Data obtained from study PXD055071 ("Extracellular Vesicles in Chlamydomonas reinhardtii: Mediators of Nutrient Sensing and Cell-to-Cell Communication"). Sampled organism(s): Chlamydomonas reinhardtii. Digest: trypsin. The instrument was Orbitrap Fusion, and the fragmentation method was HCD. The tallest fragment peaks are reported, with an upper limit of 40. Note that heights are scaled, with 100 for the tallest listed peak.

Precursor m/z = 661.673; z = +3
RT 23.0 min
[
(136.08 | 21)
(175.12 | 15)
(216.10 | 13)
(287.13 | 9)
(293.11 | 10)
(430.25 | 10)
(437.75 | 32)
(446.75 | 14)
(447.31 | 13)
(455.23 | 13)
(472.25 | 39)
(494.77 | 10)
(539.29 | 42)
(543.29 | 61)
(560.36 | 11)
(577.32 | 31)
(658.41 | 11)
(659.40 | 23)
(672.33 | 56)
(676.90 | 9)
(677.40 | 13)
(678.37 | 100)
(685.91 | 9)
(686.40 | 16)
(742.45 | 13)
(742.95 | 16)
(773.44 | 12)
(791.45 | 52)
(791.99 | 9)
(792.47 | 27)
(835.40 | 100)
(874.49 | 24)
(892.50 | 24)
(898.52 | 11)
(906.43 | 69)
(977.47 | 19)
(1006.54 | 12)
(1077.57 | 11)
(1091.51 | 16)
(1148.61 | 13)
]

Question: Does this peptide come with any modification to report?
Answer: Yes. To report: a TMT 6/10/11-plex tag on the N-terminus.

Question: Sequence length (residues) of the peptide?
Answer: Peptide length = 16 residues.

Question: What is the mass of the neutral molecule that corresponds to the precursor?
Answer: 1981.997 Da, found by subtracting 1.00728 from the m/z and multiplying the difference by 3.

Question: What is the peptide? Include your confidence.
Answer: (+229.16)-EAFTITNAAYEAPAER
Probability: 0.99

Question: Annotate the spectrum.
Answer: 835.40 [y7] | 678.37 [b4] | 906.43 [y8] | 543.29 [y5] | 672.33 [y6] | 791.45 [b5] | 472.25 [y4] | 577.32 [b3] | 892.50 [b6] | 874.49 [b6-H2O] | 136.08 [immonium Y] | 977.47 [y9] | 1091.51 [y10] | 175.12 [y1] | 455.23 [y4-NH3] | 1148.61 [b9] | 216.10 [int. TN] | 773.44 [b5-H2O] | 1006.54 [b7] | 1077.57 [b8] | 430.25 [b2] | 293.11 [int. YE] | 287.13 [y2-NH3]